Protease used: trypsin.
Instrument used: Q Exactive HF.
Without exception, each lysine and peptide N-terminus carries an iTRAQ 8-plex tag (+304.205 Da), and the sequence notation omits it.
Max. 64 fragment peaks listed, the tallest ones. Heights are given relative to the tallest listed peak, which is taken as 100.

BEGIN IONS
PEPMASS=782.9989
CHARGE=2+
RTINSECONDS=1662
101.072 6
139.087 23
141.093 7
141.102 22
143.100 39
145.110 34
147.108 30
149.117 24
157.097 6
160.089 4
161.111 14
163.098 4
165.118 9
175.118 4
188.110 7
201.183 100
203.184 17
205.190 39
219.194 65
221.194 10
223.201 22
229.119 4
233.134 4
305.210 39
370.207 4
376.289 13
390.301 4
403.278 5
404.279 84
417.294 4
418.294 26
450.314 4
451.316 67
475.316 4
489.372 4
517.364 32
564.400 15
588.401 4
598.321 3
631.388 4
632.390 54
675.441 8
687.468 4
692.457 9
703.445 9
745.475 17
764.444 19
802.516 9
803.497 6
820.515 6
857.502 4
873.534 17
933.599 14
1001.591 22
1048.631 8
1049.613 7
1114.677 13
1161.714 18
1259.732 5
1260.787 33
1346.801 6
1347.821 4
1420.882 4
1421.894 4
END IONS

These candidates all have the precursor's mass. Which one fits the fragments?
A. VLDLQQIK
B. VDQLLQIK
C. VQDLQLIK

A
Count the b and y ions that match: 14 for A, 9 for B and 7 for C.

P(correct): 0.99
Peak annotations:
m/z 451.316: y(1)
m/z 564.400: y(2)
m/z 692.457: y(3)
m/z 820.515: y(4)
m/z 933.599: y(5)
m/z 1048.631: y(6)
m/z 1161.714: y(7)
m/z 404.279: b(1)
m/z 517.364: b(2)
m/z 632.390: b(3)
m/z 745.475: b(4)
m/z 873.534: b(5)
m/z 1001.591: b(6)
m/z 1114.677: b(7)
m/z 675.441: y(3)-NH3
m/z 803.497: y(4)-NH3
m/z 376.289: a(1)
m/z 489.372: a(2)
m/z 370.207: LQQ internal
m/z 101.072: immonium Q
m/z 305.210: intact tag